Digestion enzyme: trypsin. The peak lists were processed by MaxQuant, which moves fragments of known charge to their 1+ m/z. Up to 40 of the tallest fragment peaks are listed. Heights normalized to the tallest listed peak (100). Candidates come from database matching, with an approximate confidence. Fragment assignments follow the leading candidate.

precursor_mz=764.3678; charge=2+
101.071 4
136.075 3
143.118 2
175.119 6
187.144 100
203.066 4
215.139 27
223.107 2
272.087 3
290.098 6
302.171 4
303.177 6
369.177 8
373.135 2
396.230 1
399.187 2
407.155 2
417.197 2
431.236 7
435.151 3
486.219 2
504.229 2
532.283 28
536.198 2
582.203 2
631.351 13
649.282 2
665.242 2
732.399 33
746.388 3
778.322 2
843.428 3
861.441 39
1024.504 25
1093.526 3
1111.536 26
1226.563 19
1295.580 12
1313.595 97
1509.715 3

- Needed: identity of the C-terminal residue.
  R, arginine.

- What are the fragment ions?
  175.119 -> y1+; 303.177 -> y2+; 431.236 -> y3+; 532.283 -> y4+; 631.351 -> y5+; 732.399 -> y6+; 861.441 -> y7+; 1024.504 -> y8+; 1111.536 -> y9+; 1226.563 -> y10+; 1313.595 -> y11+; 215.139 -> b2+; 302.171 -> b3+; 417.197 -> b4+; 504.229 -> b5+; 843.428 -> y7-H2O+; 1093.526 -> y9-H2O+; 1295.580 -> y11-H2O+; 399.187 -> b4-H2O+; 486.219 -> b5-H2O+; 649.282 -> b6-H2O+; 778.322 -> b7-H2O+; 187.144 -> a2+; 203.066 -> internal SD; 272.087 -> internal SDS-H2O; 290.098 -> internal SDS; 101.071 -> immonium Q; 136.075 -> immonium Y

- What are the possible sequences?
  * TISDSYETVTQQR (99%)

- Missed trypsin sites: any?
  No, none.

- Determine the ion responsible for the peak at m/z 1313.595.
  Peak m/z 1313.595 -> y11+: the last 11 residues (SDSYETVTQQR), charge 1+.

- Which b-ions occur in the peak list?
  b2, b3, b4 and b5.